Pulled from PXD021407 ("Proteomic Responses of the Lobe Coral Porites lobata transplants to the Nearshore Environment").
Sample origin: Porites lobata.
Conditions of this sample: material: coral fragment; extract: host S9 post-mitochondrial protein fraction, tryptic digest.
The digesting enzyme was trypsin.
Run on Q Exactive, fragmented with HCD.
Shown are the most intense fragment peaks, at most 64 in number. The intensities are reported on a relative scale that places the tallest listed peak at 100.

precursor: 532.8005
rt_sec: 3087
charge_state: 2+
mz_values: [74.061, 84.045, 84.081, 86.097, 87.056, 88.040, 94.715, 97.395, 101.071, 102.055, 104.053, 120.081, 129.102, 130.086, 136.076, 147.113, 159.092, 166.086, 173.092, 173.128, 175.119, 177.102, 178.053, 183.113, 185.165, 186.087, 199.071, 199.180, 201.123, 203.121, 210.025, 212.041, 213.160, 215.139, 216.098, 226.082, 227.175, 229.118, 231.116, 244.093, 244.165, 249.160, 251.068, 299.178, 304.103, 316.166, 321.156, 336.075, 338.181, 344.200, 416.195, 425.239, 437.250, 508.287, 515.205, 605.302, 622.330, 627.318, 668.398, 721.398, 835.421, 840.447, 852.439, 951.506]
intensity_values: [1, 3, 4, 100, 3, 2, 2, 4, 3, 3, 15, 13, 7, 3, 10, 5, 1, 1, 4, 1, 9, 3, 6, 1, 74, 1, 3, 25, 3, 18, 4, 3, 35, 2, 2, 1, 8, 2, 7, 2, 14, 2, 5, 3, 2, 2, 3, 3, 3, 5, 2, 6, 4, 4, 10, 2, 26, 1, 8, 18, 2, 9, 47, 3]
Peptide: LVMVNAVYR
Est. probability: 99%
Alternatives: none
PTMs: none
Elemental formula: C48H81N13O12S
Theoretical neutral mass: 1063.5848 Da
Mass error: +1.5 ppm
Intensity explained: 67%
Bonds covered: 8 of 8
Order not fixed by the main ion series: none
Peak assignments:
175.119: y1
338.181: y2
437.250: y3
508.287: y4
622.330: y5
721.398: y6
852.439: y7
951.506: y8
213.160: b2
344.200: b3
321.156: y2-NH3
605.302: y5-NH3
185.165: a2
186.087: int(NA)
203.121: int(VM-CO)
231.116: int(VM)
416.195: int(MVNA)
86.097: immonium L/I
87.056: immonium N
104.053: immonium M
136.076: immonium Y